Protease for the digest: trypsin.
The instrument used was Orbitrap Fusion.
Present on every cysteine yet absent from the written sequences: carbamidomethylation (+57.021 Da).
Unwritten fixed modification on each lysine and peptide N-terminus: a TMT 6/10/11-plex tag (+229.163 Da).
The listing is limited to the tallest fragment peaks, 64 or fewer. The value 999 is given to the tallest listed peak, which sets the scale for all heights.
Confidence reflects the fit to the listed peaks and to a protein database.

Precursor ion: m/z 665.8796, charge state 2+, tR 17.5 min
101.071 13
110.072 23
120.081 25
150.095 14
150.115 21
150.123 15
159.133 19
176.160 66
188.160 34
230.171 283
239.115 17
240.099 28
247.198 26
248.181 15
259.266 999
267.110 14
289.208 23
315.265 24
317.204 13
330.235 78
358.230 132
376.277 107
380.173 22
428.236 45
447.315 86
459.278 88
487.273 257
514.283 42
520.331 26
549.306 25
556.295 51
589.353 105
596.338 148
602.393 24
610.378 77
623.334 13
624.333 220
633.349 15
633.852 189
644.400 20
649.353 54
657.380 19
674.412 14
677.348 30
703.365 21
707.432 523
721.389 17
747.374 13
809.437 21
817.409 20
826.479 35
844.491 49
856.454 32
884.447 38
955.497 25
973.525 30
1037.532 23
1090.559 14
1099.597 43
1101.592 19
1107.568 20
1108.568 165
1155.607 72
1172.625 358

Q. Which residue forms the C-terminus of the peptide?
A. K, that is, lysine.

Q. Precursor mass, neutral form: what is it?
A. 1329.745 Da, which is the difference m/z − 1.00728 multiplied by 2.

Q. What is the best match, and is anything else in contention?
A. QEHPYAK
Posterior probability: 99%

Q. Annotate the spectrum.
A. 376.277 -> y1, 447.315 -> y2, 610.378 -> y3, 707.432 -> y4, 844.491 -> y5, 973.525 -> y6, 358.230 -> b1, 487.273 -> b2, 624.333 -> b3, 721.389 -> b4, 884.447 -> b5, 330.235 -> a1, 459.278 -> a2, 596.338 -> a3, 856.454 -> a5, 101.071 -> Q immonium, 110.072 -> H immonium, 230.171 -> tag ion